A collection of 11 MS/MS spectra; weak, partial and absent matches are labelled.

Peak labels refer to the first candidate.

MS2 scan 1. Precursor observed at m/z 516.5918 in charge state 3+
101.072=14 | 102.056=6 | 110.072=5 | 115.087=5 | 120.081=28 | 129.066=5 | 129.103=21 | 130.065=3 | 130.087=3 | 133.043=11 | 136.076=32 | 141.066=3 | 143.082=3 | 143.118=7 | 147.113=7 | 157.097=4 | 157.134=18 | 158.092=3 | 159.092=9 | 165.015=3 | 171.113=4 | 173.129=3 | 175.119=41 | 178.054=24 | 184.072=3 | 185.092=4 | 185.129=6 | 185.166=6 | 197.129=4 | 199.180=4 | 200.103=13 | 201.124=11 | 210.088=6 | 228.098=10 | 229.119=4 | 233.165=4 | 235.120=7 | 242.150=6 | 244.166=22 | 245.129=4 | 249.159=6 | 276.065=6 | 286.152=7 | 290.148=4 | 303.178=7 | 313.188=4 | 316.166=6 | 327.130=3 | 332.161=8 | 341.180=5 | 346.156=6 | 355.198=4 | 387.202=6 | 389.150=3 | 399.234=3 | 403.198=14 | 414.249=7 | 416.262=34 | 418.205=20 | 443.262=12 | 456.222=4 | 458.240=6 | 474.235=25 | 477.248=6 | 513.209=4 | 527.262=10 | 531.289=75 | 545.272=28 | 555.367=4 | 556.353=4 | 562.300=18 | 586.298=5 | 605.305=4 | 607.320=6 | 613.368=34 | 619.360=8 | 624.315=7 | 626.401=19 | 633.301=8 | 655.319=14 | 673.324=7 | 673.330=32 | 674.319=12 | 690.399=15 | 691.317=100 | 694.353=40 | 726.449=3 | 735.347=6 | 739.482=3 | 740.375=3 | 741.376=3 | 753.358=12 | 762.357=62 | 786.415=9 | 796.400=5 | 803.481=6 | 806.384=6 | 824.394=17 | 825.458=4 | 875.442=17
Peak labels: 175.119 = y(1) +R, 303.178 = y(2) +Q, 416.262 = y(3) +L, 531.289 = y(4) +D, 691.317 = y(5) +C(cam), 762.357 = y(6) +A, 875.442 = y(7) +L, 185.092 = b(2) +SP, 332.161 = b(3) +F, 403.198 = b(4) +A, 474.235 = b(5) +A, 545.272 = b(6) +A, 673.330 = b(7) +Q, 786.415 = b(8) +L, 158.092 = y(1)-NH3, 286.152 = y(2)-NH3, 399.234 = y(3)-NH3, 456.222 = b(5)-H2O, 527.262 = b(6)-H2O, 655.319 = b(7)-H2O, 157.097 = a(2), 115.087 = internal AA-CO, 143.082 = internal AA, 157.134 = internal LA-CO, 185.129 = internal LA, 200.103 = internal AQ, 201.124 = internal DL-CO, 229.119 = internal DL, 242.150 = internal QL, 245.129 = internal PF, 276.065 = internal C(cam)D, 290.148 = internal FAA, 313.188 = internal AQL, 316.166 = internal PFA, 387.202 = internal PFAA, 389.150 = internal C(cam)DL, 458.240 = internal PFAAA, 586.298 = internal PFAAAQ, 101.072 = Q immonium, 120.081 = F immonium, 133.043 = C(cam) immonium
Best candidate: SPFAAAQLAC(cam)DLQR [firm]

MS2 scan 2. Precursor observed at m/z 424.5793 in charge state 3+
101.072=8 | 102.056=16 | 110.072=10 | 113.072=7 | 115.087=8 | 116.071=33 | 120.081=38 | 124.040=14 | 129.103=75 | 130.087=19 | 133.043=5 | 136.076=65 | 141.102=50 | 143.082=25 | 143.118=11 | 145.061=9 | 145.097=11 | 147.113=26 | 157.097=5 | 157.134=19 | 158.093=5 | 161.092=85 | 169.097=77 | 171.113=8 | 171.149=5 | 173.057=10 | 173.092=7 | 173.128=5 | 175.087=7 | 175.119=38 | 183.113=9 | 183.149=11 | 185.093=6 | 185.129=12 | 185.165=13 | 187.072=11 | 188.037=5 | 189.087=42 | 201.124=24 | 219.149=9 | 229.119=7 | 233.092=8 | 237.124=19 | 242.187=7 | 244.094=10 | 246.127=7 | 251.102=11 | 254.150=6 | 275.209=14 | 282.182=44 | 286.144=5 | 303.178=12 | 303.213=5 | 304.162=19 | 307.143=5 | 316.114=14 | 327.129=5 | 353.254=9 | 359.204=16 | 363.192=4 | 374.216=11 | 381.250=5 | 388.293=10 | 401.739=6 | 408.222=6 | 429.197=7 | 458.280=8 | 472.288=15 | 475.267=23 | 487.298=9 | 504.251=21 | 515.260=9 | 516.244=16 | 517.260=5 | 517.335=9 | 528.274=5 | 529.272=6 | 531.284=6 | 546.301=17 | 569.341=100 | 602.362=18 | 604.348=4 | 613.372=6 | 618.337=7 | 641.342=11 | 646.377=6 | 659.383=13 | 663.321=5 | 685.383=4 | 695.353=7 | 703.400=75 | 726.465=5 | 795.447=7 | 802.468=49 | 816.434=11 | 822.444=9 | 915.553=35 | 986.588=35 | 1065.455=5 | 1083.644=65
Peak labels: 147.113 = y(1) +K, 275.209 = y(2) +K, 388.293 = y(3) +L, 517.335 = y(4) +E, 646.377 = y(5) +E, 703.400 = y(6) +G, 802.468 = y(7) +V, 401.739 = y(7)^2, 915.553 = y(8) +L, 458.280 = y(8)^2, 986.588 = y(9) +A, 1083.644 = y(10) +P, 189.087 = b(2) +TS, 129.103 = y(1)-H2O, 130.087 = y(1)-NH3, 685.383 = y(6)-H2O, 161.092 = a(2), 282.182 = internal PAL, 316.114 = internal GEE, 381.250 = internal PALV, 429.197 = internal GEEL, 102.056 = E immonium
Best candidate: TSPALVGEELKK [firm]

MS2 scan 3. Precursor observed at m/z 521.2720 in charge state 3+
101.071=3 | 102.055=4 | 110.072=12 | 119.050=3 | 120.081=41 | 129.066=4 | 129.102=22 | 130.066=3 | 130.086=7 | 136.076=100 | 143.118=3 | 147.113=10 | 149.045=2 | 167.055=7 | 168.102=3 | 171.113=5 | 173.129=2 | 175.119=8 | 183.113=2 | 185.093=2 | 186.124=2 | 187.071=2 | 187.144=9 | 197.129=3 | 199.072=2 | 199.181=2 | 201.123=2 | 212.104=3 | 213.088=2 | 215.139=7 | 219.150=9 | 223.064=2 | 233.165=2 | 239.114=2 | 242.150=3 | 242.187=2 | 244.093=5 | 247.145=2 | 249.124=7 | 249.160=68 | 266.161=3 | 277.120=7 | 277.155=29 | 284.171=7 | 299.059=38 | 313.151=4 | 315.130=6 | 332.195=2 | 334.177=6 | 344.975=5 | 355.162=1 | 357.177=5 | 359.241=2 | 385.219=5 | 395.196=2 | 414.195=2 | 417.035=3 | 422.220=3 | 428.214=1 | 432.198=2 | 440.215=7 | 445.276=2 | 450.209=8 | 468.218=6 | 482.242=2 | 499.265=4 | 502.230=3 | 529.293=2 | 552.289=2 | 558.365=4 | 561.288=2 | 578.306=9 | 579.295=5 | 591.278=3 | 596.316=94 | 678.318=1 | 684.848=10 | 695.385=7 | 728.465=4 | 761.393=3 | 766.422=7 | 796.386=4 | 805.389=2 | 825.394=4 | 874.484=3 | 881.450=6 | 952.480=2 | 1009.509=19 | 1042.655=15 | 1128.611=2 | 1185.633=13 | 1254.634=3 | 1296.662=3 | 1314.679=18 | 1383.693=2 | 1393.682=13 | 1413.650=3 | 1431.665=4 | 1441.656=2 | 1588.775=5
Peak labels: 147.113 = y(1) +K, 284.171 = y(2) +H, 385.219 = y(3) +T, 499.265 = y(4) +N, 596.316 = y(5) +P, 695.385 = y(6) +V, 766.422 = y(7) +A, 881.450 = y(8) +D, 952.480 = y(9) +A, 1009.509 = y(10) +G, 277.155 = b(2) +YL, 440.215 = b(3) +Y, 796.386 = b(7), 129.102 = y(1)-H2O, 130.086 = y(1)-NH3, 266.161 = y(2)-H2O, 482.242 = y(4)-NH3, 578.306 = y(5)-H2O, 579.295 = y(5)-NH3, 249.160 = a(2), 101.071 = internal GA-CO, 129.066 = internal GA, 143.118 = internal LG-CO, 171.113 = internal LG, 187.071 = internal AD, 197.129 = internal VP, 212.104 = internal PN, 239.114 = internal TH, 242.150 = internal LGA, 244.093 = internal GAD, 313.151 = internal PNT, 315.130 = internal GADA, 334.177 = internal YLG, 357.177 = internal LGAD, 450.209 = internal PNTH, 110.072 = H immonium, 136.076 = Y immonium
Best candidate: YLYLGADAVPNTHK [firm]

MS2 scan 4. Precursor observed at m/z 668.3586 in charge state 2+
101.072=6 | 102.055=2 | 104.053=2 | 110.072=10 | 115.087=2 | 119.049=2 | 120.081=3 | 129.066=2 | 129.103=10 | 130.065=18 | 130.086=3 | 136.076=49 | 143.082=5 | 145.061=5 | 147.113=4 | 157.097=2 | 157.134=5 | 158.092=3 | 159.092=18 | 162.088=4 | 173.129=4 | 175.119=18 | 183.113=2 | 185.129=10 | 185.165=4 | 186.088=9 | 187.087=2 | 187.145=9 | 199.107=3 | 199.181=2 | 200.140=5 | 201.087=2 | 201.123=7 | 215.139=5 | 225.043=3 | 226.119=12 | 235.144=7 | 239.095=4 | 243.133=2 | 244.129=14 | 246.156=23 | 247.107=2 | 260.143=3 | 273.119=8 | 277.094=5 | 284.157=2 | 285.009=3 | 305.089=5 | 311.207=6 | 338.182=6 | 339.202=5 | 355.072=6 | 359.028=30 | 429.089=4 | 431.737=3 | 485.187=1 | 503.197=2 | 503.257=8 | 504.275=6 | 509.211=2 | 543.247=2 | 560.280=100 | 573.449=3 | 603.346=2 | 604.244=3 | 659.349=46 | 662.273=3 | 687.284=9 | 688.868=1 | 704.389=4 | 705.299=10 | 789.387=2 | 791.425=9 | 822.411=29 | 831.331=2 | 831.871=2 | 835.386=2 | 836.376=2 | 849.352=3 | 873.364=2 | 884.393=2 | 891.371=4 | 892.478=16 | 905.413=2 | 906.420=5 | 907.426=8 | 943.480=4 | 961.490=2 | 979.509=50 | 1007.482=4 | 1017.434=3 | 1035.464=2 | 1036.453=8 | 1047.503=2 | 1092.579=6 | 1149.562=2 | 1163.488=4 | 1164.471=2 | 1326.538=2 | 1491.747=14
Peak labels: 175.119 = y(1) +R, 504.275 = y(4) +ESL, 603.346 = y(5) +V, 704.389 = y(6) +T, 791.425 = y(7) +S, 892.478 = y(8) +T, 979.509 = y(9) +S, 1092.579 = y(10) +I, 143.082 = b(2) +AA, 244.129 = b(3) +T, 961.490 = b(10), 158.092 = y(1)-NH3, 226.119 = b(3)-H2O, 339.202 = b(4)-H2O, 943.480 = b(10)-H2O, 115.087 = a(2), 659.349 = parent-H2O^2, 102.055 = E immonium
Best candidate: AATISTSTVESLR [firm]

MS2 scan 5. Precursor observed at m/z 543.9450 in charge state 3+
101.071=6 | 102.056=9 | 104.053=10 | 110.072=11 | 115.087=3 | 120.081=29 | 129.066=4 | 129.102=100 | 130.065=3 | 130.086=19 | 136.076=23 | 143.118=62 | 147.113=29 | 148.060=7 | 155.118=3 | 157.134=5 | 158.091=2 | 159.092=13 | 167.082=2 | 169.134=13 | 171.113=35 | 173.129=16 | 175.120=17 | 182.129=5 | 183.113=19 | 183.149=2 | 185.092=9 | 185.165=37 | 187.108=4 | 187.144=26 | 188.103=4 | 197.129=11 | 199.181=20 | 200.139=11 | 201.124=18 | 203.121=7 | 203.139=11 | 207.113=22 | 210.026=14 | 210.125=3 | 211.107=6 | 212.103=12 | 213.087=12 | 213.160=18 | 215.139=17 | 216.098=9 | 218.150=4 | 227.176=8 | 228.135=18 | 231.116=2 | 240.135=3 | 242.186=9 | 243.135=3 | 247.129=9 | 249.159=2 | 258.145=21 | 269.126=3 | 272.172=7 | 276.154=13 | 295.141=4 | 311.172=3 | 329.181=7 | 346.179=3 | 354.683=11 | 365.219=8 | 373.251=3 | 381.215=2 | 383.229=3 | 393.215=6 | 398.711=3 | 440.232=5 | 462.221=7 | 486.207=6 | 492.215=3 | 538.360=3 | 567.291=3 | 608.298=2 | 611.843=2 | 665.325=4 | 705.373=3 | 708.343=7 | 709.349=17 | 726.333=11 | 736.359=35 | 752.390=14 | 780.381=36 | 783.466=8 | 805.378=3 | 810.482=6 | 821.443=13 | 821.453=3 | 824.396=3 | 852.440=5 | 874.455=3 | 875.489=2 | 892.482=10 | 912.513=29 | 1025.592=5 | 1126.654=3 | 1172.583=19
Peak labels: 147.113 = y(1) +K, 218.150 = y(2) +A, 381.215 = y(3) +Y, 567.291 = y(4) +W, 1172.583 = y(10), 228.135 = b(2) +QV, 129.102 = y(1)-H2O, 130.086 = y(1)-NH3, 201.124 = y(2)-NH3, 210.125 = b(2)-H2O, 211.107 = b(2)-NH3, 440.232 = b(4)-H2O, 708.343 = b(7)-H2O, 101.071 = a(1), 200.139 = a(2), 104.053 = M immonium, 110.072 = H immonium, 136.076 = Y immonium, 159.092 = W immonium
Best candidate: QVMVPNGVTHWYAK [good]

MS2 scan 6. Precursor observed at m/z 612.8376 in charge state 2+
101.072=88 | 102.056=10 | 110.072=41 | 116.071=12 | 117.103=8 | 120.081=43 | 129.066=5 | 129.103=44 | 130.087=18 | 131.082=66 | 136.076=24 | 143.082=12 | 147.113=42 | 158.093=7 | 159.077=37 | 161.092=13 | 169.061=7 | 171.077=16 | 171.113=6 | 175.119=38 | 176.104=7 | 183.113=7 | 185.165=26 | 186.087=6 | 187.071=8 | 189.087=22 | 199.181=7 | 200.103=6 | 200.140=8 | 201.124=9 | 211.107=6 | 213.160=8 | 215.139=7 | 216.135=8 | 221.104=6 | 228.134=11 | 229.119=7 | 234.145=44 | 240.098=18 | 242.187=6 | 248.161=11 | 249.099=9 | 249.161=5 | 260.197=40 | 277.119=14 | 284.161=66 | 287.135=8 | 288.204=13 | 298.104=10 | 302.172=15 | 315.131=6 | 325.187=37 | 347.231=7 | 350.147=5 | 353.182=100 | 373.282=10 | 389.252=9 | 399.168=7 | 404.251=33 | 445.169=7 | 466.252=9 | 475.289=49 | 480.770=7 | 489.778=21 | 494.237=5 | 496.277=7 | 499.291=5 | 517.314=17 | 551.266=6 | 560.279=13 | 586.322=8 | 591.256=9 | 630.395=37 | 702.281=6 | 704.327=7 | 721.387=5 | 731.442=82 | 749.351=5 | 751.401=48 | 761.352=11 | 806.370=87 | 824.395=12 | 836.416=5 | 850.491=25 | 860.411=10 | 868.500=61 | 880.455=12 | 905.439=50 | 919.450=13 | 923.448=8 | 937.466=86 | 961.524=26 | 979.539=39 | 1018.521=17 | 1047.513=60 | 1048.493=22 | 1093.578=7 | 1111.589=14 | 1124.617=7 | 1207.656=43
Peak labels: 175.119 = y(1) +R, 288.204 = y(2) +L, 389.252 = y(3) +T, 517.314 = y(4) +Q, 630.395 = y(5) +L, 731.442 = y(6) +T, 868.500 = y(7) +H, 1111.589 = y(9) +DQ, 229.119 = b(2) +LD, 494.237 = b(4) +QH, 158.093 = y(1)-NH3, 850.491 = y(7)-H2O, 979.539 = y(8)-NH3, 489.778 = y(8)-H2O^2, 1093.578 = y(9)-H2O, 211.107 = b(2)-H2O, 201.124 = a(2), 101.072 = Q immonium, 110.072 = H immonium
Best candidate: LDQHTLQTLR [firm]

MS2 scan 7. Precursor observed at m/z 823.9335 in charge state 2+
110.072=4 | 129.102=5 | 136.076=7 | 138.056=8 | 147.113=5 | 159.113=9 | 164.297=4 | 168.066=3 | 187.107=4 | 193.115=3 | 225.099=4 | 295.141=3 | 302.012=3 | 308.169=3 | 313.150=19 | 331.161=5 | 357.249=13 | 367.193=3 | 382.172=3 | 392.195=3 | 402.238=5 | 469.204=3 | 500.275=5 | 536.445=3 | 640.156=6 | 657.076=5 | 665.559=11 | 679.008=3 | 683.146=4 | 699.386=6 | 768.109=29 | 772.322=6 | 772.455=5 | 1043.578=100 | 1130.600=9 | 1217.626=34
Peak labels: 147.113 = y(1) +K, 1043.578 = y(10), 1130.600 = y(11) +S, 1217.626 = y(12) +S, 187.107 = b(2) +SV, 331.161 = b(4) +SG, 129.102 = y(1)-H2O, 313.150 = b(4)-H2O, 159.113 = a(2)
Best candidate: SVSGVSSPPTSSSLQVK [good]

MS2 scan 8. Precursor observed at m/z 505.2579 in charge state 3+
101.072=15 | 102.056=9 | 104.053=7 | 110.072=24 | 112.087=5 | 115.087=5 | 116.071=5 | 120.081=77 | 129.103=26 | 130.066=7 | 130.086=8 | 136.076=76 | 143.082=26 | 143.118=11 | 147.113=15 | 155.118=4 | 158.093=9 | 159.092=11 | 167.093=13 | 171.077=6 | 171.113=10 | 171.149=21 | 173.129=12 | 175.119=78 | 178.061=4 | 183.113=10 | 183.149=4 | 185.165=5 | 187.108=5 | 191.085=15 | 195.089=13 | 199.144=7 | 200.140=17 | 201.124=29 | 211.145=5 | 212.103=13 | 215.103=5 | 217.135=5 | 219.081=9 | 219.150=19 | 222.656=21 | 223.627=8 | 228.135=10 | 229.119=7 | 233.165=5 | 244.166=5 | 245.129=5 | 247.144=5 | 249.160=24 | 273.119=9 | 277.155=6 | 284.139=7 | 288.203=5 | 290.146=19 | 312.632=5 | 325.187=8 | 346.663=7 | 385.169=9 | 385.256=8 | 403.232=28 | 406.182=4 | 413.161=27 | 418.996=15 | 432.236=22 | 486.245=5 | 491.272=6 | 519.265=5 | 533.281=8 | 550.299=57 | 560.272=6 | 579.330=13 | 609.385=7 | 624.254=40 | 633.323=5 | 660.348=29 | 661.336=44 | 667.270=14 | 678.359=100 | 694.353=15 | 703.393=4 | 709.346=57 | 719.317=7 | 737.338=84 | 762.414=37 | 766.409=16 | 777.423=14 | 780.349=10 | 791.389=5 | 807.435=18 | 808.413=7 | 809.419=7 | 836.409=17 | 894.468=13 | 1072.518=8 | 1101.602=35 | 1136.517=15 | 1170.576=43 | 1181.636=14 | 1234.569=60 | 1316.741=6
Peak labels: 175.119 = y(1) +R, 290.146 = y(2) +D, 403.232 = y(3) +L, 550.299 = y(4) +F, 678.359 = y(5) +Q, 777.423 = y(6) +V, 1101.602 = y(9) +PNI, 219.081 = b(2) +SM, 413.161 = b(4) +GH, 624.254 = b(6) +PN, 312.632 = b(6)^2, 737.338 = b(7) +I, 836.409 = b(8) +V, 158.093 = y(1)-NH3, 273.119 = y(2)-NH3, 533.281 = y(4)-NH3, 660.348 = y(5)-H2O, 661.336 = y(5)-NH3, 191.085 = a(2), 709.346 = a(7), 808.413 = a(8), 167.093 = internal GH-CO, 195.089 = internal GH, 200.140 = internal NI-CO, 201.124 = internal LD-CO, 212.103 = internal PN, 228.135 = internal NI, 229.119 = internal LD, 325.187 = internal PNI, 406.182 = internal GHPN, 101.072 = Q immonium, 104.053 = M immonium, 110.072 = H immonium, 112.087 = R-NH3 immonium, 120.081 = F immonium, 809.419 = a(8) iso1
Best candidate: SMGHPNIVQFLDR [firm]

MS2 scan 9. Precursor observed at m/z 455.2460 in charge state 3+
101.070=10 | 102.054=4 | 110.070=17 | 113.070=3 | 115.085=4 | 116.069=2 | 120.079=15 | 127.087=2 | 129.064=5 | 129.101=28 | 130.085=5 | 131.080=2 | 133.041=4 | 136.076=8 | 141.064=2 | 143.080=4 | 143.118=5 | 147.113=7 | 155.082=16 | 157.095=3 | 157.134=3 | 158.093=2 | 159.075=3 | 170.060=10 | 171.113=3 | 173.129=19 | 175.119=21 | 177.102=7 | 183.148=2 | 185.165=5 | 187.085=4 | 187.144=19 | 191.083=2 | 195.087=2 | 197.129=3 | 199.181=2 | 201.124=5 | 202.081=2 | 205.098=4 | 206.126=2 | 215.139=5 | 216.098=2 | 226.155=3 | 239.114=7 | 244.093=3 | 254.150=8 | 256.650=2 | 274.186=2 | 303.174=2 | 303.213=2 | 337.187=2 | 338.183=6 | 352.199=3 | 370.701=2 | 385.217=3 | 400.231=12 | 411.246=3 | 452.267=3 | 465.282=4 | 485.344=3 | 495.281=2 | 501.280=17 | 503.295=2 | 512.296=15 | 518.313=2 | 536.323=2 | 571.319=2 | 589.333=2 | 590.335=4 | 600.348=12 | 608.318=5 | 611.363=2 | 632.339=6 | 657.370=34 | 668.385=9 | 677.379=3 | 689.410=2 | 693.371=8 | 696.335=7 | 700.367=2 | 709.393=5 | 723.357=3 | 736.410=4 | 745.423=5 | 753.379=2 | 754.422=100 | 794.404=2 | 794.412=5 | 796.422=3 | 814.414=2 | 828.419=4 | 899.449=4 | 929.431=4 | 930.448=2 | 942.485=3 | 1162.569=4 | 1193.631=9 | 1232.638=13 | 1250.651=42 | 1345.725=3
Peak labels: 175.119 = y(1) +R, 274.186 = y(2) +V, 411.246 = y(3) +H, 206.126 = y(3)^2, 512.296 = y(4) +T, 256.650 = y(4)^2, 611.363 = y(5) +V, 668.385 = y(6) +G, 828.419 = y(7) +C(cam), 899.449 = y(8) +A, 338.183 = y(9)^3 +I, 239.114 = b(2) +HT, 352.199 = b(3) +I, 465.282 = b(4) +I, 536.323 = b(5) +A, 753.379 = b(7) +C(cam)G, 158.093 = y(1)-NH3, 518.313 = b(5)-H2O, 110.070 = H immonium, 133.041 = C(cam) immonium
Best candidate: HTIIAC(cam)GVTHVR [good]

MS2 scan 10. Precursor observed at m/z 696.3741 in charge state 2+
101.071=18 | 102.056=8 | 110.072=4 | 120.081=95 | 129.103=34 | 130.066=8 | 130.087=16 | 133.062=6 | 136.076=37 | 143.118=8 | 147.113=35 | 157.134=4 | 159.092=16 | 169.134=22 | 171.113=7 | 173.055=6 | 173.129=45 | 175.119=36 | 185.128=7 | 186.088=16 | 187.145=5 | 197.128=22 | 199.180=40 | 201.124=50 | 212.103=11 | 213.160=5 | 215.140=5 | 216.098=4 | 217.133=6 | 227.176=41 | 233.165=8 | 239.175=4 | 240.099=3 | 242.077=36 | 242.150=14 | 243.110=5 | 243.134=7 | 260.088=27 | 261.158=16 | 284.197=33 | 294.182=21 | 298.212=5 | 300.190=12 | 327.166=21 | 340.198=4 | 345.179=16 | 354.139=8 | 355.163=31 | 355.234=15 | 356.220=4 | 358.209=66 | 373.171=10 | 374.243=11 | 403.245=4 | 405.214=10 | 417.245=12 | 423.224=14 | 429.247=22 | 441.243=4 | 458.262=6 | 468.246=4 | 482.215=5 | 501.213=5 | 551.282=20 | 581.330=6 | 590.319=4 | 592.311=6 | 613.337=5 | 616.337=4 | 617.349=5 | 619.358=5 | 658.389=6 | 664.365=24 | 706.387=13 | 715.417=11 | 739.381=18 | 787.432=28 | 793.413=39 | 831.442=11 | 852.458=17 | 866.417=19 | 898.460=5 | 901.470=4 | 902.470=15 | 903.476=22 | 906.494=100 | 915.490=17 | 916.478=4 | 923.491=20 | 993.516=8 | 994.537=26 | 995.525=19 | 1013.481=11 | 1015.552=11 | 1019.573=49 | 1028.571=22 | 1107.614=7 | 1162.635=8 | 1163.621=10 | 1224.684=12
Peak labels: 147.113 = y(1) +K, 294.182 = y(2) +F, 423.224 = y(3) +E, 551.282 = y(4) +Q, 664.365 = y(5) +L, 793.413 = y(6) +E, 906.494 = y(7) +L, 1019.573 = y(8) +L, 173.055 = b(2) +DG, 260.088 = b(3) +S, 373.171 = b(4) +L, 129.103 = y(1)-H2O, 130.087 = y(1)-NH3, 405.214 = y(3)-H2O, 242.077 = b(3)-H2O, 355.163 = b(4)-H2O, 468.246 = b(5)-H2O, 581.330 = b(6)-H2O, 345.179 = a(4), 356.220 = internal LLE, 101.071 = Q immonium, 102.056 = E immonium, 120.081 = F immonium
Best candidate: DGSLLLELQEFK [tentative]; alternatively DGSLLIELQEFK [tentative]
Leucine and isoleucine cannot be told apart here.

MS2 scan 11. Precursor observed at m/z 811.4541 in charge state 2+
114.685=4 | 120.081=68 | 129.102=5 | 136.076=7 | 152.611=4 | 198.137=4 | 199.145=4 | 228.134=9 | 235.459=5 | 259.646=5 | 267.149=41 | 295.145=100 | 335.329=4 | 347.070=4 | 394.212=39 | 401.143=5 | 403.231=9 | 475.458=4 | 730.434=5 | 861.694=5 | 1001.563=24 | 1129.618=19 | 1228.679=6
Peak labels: 403.231 = y(4), 730.434 = y(7) +TLL, 1001.563 = y(10) +EAA, 1129.618 = y(11) +Q, 1228.679 = y(12) +V, 295.145 = b(2) +FF, 394.212 = b(3) +V, 129.102 = y(1)-H2O, 267.149 = a(2), 199.145 = internal VV, 228.134 = internal VQ, 120.081 = F immonium
Best candidate: FFVVQEAATLLANAK [good]

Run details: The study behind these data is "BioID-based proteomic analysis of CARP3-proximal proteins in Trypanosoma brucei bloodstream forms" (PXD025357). Organism(s): Trypanosoma brucei. The study asks which proteins lie close to the flagellar tip protein CARP3, which is needed for social motility and tsetse fly salivary gland colonization in Trypanosoma brucei. The digesting enzyme was trypsin. Run on Q Exactive. Note that fragments of known charge are reported as if singly charged.